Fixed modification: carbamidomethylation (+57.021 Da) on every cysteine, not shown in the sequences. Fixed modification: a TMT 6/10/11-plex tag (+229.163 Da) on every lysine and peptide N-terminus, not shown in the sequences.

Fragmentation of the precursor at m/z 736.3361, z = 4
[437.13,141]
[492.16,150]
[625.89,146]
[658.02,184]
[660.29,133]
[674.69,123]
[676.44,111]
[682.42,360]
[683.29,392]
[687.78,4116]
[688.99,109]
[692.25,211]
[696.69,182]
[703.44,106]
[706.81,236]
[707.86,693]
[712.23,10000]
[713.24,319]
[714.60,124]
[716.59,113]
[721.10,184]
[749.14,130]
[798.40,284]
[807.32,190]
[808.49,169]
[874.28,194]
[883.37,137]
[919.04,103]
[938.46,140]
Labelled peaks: none made
Candidates, best first: unknown

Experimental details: Sample from Saccharomyces cerevisiae. Experimental condition: run type: fraction series; method: TMT 2-plex, multinotch SPS-MS3, Orbitrap Fusion; fraction: super-fraction 3. Fragment m/z values are accurate only to about 0.5.